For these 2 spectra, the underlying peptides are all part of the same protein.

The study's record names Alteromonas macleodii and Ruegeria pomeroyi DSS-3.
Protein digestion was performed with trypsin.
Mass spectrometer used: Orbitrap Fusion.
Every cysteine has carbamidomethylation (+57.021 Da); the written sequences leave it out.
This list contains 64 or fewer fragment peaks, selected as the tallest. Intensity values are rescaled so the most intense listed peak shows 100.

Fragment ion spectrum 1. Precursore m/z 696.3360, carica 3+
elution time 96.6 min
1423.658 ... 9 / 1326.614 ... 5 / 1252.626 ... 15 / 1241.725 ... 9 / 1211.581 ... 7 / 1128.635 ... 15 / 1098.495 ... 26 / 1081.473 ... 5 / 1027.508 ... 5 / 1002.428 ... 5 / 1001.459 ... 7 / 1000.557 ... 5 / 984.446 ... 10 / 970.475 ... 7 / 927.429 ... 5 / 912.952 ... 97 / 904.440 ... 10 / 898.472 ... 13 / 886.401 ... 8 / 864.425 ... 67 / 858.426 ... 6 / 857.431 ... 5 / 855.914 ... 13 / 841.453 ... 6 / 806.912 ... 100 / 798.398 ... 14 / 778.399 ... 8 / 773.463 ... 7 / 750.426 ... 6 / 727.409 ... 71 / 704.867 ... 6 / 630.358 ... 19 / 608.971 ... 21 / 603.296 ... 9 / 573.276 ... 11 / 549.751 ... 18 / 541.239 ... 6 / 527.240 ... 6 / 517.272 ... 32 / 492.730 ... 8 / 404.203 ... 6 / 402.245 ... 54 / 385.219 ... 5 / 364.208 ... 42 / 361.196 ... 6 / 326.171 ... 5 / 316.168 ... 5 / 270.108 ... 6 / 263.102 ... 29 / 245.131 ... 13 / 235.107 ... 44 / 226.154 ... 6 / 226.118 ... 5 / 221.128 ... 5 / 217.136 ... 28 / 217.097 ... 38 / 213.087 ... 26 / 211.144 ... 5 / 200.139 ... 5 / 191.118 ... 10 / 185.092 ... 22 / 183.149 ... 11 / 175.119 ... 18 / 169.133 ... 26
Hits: {"FDPDGFRPQEGNPLDNLR": "confident"}
Ion assignments:
1423.658 ... 9 = unassigned / 1326.614 ... 5 = unassigned / 1252.626 ... 15 = y11 / 1241.725 ... 9 = unassigned / 1211.581 ... 7 = unassigned / 1128.635 ... 15 = unassigned / 1098.495 ... 26 = unassigned / 1081.473 ... 5 = unassigned / 1027.508 ... 5 = y9 / 1002.428 ... 5 = unassigned / 1001.459 ... 7 = unassigned / 1000.557 ... 5 = unassigned / 984.446 ... 10 = unassigned / 970.475 ... 7 = unassigned / 927.429 ... 5 = unassigned / 912.952 ... 97 = y16^2 / 904.440 ... 10 = y16-NH3^2 / 898.472 ... 13 = y8 / 886.401 ... 8 = unassigned / 864.425 ... 67 = y15^2 / 858.426 ... 6 = unassigned / 857.431 ... 5 = unassigned / 855.914 ... 13 = y15-NH3^2 / 841.453 ... 6 = y7 / 806.912 ... 100 = y14^2 / 798.398 ... 14 = y14-NH3^2 / 778.399 ... 8 = y13^2 / 773.463 ... 7 = unassigned / 750.426 ... 6 = unassigned / 727.409 ... 71 = y6 / 704.867 ... 6 = y12^2 / 630.358 ... 19 = y5 / 608.971 ... 21 = y16^3 / 603.296 ... 9 = unassigned / 573.276 ... 11 = internal PDGFR / 549.751 ... 18 = unassigned / 541.239 ... 6 = unassigned / 527.240 ... 6 = unassigned / 517.272 ... 32 = y4 / 492.730 ... 8 = unassigned / 404.203 ... 6 = unassigned / 402.245 ... 54 = y3 / 385.219 ... 5 = y3-NH3 / 364.208 ... 42 = y6^2 / 361.196 ... 6 = internal GFR / 326.171 ... 5 = internal PLD / 316.168 ... 5 = unassigned / 270.108 ... 6 = internal PDG / 263.102 ... 29 = b2 / 245.131 ... 13 = unassigned / 235.107 ... 44 = a2 / 226.154 ... 6 = unassigned / 226.118 ... 5 = internal PQ / 221.128 ... 5 = unassigned / 217.136 ... 28 = unassigned / 217.097 ... 38 = unassigned / 213.087 ... 26 = internal DP / 211.144 ... 5 = internal PL / 200.139 ... 5 = unassigned / 191.118 ... 10 = unassigned / 185.092 ... 22 = internal DP-CO / 183.149 ... 11 = internal PL-CO / 175.119 ... 18 = y1 / 169.133 ... 26 = unassigned

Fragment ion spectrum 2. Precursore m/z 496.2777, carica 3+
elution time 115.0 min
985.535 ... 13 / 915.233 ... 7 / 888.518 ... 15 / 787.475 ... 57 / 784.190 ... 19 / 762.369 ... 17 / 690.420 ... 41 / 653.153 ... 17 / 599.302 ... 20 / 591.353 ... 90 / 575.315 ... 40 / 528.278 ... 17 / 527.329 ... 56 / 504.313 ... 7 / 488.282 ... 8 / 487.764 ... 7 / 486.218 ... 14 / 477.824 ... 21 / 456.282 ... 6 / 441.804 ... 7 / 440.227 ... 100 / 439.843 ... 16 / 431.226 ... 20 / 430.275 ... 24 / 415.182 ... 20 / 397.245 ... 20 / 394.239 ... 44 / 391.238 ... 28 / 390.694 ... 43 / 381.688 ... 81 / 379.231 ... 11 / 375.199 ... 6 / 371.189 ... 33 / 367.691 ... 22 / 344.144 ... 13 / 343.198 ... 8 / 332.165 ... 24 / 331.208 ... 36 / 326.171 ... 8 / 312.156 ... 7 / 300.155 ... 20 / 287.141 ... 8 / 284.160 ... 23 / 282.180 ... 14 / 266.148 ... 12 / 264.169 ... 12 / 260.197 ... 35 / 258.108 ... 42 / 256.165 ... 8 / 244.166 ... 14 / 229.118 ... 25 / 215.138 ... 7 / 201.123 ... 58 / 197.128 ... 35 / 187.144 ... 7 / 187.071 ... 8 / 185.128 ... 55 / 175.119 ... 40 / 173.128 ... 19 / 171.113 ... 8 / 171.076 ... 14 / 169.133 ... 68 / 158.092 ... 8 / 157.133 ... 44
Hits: {"LAADLDTPVSLMLK": "confident"}
Ion assignments:
985.535 ... 13 = y9-H2O / 915.233 ... 7 = unassigned / 888.518 ... 15 = y8 / 787.475 ... 57 = y7 / 784.190 ... 19 = unassigned / 762.369 ... 17 = unassigned / 690.420 ... 41 = y6 / 653.153 ... 17 = unassigned / 599.302 ... 20 = b6 / 591.353 ... 90 = y5 / 575.315 ... 40 = unassigned / 528.278 ... 17 = unassigned / 527.329 ... 56 = unassigned / 504.313 ... 7 = unassigned / 488.282 ... 8 = unassigned / 487.764 ... 7 = unassigned / 486.218 ... 14 = unassigned / 477.824 ... 21 = unassigned / 456.282 ... 6 = unassigned / 441.804 ... 7 = unassigned / 440.227 ... 100 = unassigned / 439.843 ... 16 = unassigned / 431.226 ... 20 = unassigned / 430.275 ... 24 = unassigned / 415.182 ... 20 = internal ADLD / 397.245 ... 20 = internal PVSL / 394.239 ... 44 = y7^2 / 391.238 ... 28 = y3 / 390.694 ... 43 = unassigned / 381.688 ... 81 = unassigned / 379.231 ... 11 = unassigned / 375.199 ... 6 = unassigned / 371.189 ... 33 = b4 / 367.691 ... 22 = unassigned / 344.144 ... 13 = internal DLD / 343.198 ... 8 = a4 / 332.165 ... 24 = internal SLM / 331.208 ... 36 = unassigned / 326.171 ... 8 = unassigned / 312.156 ... 7 = unassigned / 300.155 ... 20 = internal ADL / 287.141 ... 8 = unassigned / 284.160 ... 23 = internal PVS / 282.180 ... 14 = unassigned / 266.148 ... 12 = internal PVS-H2O / 264.169 ... 12 = unassigned / 260.197 ... 35 = y2 / 258.108 ... 42 = internal AAD / 256.165 ... 8 = b3 / 244.166 ... 14 = unassigned / 229.118 ... 25 = unassigned / 215.138 ... 7 = unassigned / 201.123 ... 58 = unassigned / 197.128 ... 35 = unassigned / 187.144 ... 7 = unassigned / 187.071 ... 8 = unassigned / 185.128 ... 55 = b2 / 175.119 ... 40 = unassigned / 173.128 ... 19 = unassigned / 171.113 ... 8 = unassigned / 171.076 ... 14 = unassigned / 169.133 ... 68 = unassigned / 158.092 ... 8 = unassigned / 157.133 ... 44 = a2

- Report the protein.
  Anthranilate synthase component 1 (trpE, Q5LRI2, Ruegeria pomeroyi).

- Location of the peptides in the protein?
  LAADLDTPVSLMLK (26-39), FDPDGFRPQEGNPLDNLR (88-105).

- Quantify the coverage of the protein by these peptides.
  32 of 503 residues covered (6%).